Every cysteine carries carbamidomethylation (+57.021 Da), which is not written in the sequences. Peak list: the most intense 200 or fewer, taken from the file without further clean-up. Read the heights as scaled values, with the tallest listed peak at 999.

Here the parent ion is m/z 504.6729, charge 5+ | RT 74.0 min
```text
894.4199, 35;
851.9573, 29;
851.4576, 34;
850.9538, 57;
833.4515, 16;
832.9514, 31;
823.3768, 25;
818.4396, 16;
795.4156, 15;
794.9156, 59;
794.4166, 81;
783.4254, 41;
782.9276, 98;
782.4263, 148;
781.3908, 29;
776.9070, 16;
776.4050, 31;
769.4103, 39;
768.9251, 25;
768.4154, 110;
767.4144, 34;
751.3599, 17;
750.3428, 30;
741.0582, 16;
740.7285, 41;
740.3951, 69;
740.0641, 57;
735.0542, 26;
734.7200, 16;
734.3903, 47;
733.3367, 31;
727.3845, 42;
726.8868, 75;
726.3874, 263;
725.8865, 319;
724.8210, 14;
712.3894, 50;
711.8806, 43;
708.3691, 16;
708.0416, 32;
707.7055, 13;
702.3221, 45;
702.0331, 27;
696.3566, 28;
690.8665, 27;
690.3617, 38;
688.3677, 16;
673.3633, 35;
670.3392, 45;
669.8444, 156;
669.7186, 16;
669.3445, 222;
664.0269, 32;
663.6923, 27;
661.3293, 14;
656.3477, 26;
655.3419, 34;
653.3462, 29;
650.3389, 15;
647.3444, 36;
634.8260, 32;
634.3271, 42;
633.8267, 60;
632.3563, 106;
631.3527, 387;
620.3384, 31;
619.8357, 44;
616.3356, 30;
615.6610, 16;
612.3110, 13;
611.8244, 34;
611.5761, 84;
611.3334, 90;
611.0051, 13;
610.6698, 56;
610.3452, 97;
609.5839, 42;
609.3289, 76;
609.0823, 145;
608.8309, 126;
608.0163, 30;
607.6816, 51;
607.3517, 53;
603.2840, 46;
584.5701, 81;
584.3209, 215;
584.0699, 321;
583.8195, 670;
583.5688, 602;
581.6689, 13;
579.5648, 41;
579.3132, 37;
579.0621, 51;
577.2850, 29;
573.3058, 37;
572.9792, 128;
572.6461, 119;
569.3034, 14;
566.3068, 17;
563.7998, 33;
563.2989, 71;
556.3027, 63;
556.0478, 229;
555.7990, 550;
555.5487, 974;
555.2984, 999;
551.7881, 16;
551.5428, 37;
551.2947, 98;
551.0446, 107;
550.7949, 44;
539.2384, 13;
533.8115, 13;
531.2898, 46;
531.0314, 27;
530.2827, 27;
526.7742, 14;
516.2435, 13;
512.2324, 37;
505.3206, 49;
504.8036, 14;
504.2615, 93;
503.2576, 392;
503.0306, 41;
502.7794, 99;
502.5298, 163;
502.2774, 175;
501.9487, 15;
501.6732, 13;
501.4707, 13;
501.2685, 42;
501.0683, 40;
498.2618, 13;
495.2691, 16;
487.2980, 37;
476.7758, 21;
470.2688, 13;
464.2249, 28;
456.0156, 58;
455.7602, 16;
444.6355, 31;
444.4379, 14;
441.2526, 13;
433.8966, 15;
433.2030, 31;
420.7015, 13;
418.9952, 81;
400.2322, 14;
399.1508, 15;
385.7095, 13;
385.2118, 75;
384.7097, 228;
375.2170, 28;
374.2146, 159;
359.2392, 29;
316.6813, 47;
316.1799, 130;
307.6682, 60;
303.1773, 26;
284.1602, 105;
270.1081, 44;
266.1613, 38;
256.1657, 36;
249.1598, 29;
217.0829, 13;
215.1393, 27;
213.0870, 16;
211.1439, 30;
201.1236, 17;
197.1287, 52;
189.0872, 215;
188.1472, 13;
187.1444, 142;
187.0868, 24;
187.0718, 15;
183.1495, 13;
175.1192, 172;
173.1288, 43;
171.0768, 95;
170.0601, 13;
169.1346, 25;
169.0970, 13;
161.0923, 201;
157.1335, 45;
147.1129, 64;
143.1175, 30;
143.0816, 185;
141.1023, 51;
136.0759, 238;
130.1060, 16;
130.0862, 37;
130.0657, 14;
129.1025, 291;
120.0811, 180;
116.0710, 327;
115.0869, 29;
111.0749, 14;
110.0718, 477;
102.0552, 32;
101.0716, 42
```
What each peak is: 175.1192 y1, 303.1773 y2, 374.2146 y3, 631.3527 y5, 316.1799 y5²⁺, 768.4154 y6, 384.7097 y6²⁺, 441.2526 y7²⁺, 607.3517 y15³⁺, 707.7055 y18³⁺, 740.0641 y19³⁺, 444.4379 y19⁵⁺, 189.0872 b2, 307.6682 y5-NH3²⁺, 171.0768 b2-H2O, 284.1602 b3-H2O, 161.0923 a2, 501.0683 p-H2O⁵⁺, 501.2685 p-NH3⁵⁺, 399.1508 int PDAD, 101.0716 imm(Q), 102.0552 imm(E), 110.0718 imm(H), 111.0749 imm(H) isotope, 316.6813 y5²⁺ isotope, 375.2170 y3 isotope, 385.2118 y6²⁺ isotope, 385.7095 y6²⁺ 2nd isotope, 444.6355 y19⁵⁺ isotope, 501.4707 p-NH3⁵⁺ isotope, 501.6732 p-NH3⁵⁺ 2nd isotope, 607.6816 y15³⁺ isotope, 608.0163 y15³⁺ 2nd isotope, 632.3563 y5 isotope, 708.0416 y18³⁺ isotope, 740.3951 y19³⁺ isotope, 740.7285 y19³⁺ 2nd isotope, 741.0582 y19³⁺ 3rd isotope
Leading candidate: STLPDADREREAILAIHKEAQR
Confidence: fairly high
Chemical formula: C106H179N35O36
Monoisotopic mass: 2518.3252 Da
Error: +1.2 ppm
Intensity explained: 20%
Bond coverage: 10 of 21
Precursor neutral mass: 2518.328 Da

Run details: Derived from Homo sapiens. The digesting enzyme was trypsin. Fragmentation used: HCD.